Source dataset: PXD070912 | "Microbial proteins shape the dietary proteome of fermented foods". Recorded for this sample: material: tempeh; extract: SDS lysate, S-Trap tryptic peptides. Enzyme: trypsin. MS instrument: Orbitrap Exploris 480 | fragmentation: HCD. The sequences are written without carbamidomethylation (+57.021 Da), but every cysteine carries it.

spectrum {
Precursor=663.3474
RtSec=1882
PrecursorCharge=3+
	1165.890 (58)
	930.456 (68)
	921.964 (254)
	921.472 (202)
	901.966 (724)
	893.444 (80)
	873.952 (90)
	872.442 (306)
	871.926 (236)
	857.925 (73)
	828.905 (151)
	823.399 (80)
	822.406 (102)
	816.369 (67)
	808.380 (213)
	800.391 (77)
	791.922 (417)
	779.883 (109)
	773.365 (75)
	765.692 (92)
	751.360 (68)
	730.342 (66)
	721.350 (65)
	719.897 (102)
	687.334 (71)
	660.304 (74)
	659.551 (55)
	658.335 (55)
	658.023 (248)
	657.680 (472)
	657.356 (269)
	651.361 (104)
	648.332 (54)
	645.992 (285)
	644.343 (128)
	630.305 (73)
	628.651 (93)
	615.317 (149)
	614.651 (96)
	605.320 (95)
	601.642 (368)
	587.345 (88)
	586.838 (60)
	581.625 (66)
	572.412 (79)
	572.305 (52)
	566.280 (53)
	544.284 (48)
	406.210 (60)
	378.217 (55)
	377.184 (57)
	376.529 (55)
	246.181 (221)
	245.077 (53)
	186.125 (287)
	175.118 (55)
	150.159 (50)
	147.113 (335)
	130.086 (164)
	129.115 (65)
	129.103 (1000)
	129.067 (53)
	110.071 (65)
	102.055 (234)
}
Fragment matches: y1 +K at 147.11, y2 +V at 246.18, y5 +KVV at 572.41, y12²⁺ at 586.84, y13²⁺ +E at 651.36, y14²⁺ +H at 719.90, y16²⁺ +GS at 791.92, y18²⁺ +GY at 901.97, y18³⁺ at 601.64, y19³⁺ +K at 644.34, b2 +GK at 186.13, b4 +GY at 406.21, b7 +GSH at 687.33, b8 +E at 816.37, b17²⁺ at 822.41, b18²⁺ +V at 871.93, b19²⁺ +V at 921.47, y1-H2O at 129.10, y1-NH3 at 130.09, y18-NH3²⁺ at 893.44, a4 at 378.22, precursor-H2O³⁺ at 657.36, precursor-NH3³⁺ at 657.68, int AG at 129.07, Imm-E at 102.06, Imm-H at 110.07, Imm-R at 129.12
Proposed peptide: GKGYGSHESAGGRGDKVVVK
Conf.: 90%
PTMs: none
Monoisotopic mass: 1987.0235 Da
Precursor mass error: -1.6 ppm
Intensity explained: 62%
Bond coverage: 10 of 19
Stretches of unproven order: G3-Y4, G5-S6, S9-D15, K16-V17